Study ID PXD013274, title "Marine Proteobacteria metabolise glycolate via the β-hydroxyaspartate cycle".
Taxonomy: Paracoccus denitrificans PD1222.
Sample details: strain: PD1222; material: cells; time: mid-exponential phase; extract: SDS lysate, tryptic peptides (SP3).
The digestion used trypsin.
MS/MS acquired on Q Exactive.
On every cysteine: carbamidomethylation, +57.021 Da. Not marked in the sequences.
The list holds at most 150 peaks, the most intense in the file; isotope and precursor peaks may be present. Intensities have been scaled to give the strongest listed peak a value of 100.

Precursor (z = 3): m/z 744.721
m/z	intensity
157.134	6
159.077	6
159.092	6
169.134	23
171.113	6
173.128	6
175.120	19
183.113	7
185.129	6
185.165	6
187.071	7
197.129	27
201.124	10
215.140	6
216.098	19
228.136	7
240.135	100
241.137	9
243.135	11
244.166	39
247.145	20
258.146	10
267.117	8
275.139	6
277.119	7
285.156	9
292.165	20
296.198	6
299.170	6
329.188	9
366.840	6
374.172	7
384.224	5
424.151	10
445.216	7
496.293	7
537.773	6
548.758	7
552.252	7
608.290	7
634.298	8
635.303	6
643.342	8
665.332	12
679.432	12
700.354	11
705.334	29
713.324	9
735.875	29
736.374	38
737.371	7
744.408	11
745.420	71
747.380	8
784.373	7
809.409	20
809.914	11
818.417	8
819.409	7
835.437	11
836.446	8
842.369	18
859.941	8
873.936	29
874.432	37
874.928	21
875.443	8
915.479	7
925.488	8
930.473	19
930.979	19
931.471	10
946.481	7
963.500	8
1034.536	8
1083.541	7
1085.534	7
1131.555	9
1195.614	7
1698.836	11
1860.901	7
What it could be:
1. KYMELAVQALHDAFELEKP (prob. 99%)
Mods: none
Molecular formula: C102H158N24O30S
Matched intensity: 38%
Backbone bonds with an ion: 14 of 18
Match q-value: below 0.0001
Protein's organism: Paracoccus denitrificans
Neutral mass: 2231.141 Da
Peaks accounted for:
y2	244.17
y9	1085.53
b2	292.17
b4	552.25
b5	665.33
b6	736.37
b7	835.44
b8	963.50
b9	1034.54
b12++	700.35
b13++	735.88
b14++	809.41
b15++	873.94
b16++	930.47
y5-H2O++	299.17
b2-NH3	275.14
b7-NH3	818.42
b8-NH3	946.48
internal MEL	374.17
internal YME	424.15
b6 M+1	737.37
b14++ M+1	809.91
b7 M+1	836.45
b15++ M+1	874.43
b15++ M+2	874.93
b16++ M+1	930.98